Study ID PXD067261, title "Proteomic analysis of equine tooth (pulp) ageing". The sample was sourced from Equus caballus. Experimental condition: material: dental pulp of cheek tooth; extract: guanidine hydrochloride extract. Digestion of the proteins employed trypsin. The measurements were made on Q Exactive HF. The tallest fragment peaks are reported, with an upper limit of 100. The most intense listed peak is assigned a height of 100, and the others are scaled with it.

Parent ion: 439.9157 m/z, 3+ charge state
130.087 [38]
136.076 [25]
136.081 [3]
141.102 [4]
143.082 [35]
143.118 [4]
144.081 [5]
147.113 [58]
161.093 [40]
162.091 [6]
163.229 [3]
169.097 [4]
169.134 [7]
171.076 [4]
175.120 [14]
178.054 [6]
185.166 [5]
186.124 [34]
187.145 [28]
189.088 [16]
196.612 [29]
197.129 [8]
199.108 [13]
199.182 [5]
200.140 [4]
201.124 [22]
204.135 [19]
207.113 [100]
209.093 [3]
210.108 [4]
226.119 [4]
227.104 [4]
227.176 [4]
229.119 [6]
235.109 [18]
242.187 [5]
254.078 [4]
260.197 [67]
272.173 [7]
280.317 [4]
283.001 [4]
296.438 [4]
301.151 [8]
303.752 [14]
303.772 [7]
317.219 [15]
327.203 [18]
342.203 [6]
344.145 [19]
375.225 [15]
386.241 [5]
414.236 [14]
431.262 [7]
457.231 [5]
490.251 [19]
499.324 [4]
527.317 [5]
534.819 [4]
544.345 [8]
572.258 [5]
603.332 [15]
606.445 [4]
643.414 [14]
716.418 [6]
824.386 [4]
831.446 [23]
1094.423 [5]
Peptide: STIGKDLIDDLK
Reliability: 0.99
Elemental formula: C57H100N14O21; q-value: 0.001; Taxon: Equus caballus; Order not shown by the fragments: S1-T2, I3-K5
Fragment matches:
* 130.087 = y1-NH3+
* 147.113 = y1+
* 161.093 = a2+
* 171.076 = b2-H2O+
* 189.088 = b2+
* 242.187 = y2-H2O+
* 260.197 = y2+
* 301.151 = int GKD
* 342.203 = int DLI
* 344.145 = int IDD
* 375.225 = y3+
* 414.236 = int IGKD
* 457.231 = int DLID
* 490.251 = y4+
* 603.332 = y5+
* 716.418 = y6+
* 831.446 = y7+